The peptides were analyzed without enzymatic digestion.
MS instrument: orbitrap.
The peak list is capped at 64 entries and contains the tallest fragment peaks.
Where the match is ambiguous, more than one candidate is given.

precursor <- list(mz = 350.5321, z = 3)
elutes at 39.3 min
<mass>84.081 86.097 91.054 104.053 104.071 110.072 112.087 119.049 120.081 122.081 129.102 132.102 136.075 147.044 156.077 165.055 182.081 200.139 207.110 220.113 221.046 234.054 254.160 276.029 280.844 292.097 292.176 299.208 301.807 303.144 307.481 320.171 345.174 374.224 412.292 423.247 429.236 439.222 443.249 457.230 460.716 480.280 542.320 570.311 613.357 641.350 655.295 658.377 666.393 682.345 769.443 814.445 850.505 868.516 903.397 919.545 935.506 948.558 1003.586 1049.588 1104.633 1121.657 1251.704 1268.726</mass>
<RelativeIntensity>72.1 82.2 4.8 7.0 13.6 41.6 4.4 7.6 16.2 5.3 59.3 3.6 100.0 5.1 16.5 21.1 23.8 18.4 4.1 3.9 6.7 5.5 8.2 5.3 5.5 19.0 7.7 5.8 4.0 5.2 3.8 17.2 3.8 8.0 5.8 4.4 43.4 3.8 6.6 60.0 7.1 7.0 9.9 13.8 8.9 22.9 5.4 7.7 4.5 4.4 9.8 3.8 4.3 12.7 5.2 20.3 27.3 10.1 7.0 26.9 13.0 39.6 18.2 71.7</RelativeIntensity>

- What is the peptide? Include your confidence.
  1. RYHIAKVY - highly likely

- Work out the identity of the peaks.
  * 84.081 = immonium K-NH3
* 86.097 = immonium L/I
* 110.072 = immonium H
* 112.087 = immonium R-NH3
* 136.075 = immonium Y
* 182.081 = y1
* 200.139 = internal-AK
* 220.113 = b3-H2O^2
* 292.176 = a2
* 299.208 = internal-AKV
* 303.144 = b2-NH3
* 320.171 = b2
* 412.292 = internal-IAKV
* 429.236 = a3
* 439.222 = b3-H2O
* 457.230 = b3
* 480.280 = y4
* 542.320 = a4
* 570.311 = b4
* 613.357 = a5
* 641.350 = b5
* 769.443 = b6
* 850.505 = b7-H2O
* 868.516 = b7
* 1049.588 = precursor